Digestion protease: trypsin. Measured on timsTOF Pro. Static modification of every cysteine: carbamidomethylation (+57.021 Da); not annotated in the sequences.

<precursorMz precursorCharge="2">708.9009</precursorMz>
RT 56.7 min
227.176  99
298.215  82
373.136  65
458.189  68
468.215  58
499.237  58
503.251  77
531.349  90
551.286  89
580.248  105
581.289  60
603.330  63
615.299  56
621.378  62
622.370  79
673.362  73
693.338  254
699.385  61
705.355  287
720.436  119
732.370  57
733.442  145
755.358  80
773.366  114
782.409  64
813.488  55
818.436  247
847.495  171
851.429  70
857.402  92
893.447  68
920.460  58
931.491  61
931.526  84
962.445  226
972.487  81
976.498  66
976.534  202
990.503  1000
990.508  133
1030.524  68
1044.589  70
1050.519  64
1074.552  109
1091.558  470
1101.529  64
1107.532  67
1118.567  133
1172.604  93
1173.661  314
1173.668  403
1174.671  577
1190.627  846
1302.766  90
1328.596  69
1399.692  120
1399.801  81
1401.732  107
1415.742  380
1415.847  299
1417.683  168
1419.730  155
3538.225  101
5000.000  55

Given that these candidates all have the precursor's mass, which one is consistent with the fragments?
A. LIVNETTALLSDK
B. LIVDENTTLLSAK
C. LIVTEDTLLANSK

The answer is B, LIVDENTTLLSAK.

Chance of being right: 99%
Marked peaks: 1190.627 (y11); 1091.558 (y10); 976.534 (y9); 847.495 (y8); 733.442 (y7); 227.176 (b2); 1172.604 (y11-H2O); 531.349 (y5); 458.189 (int VDEN)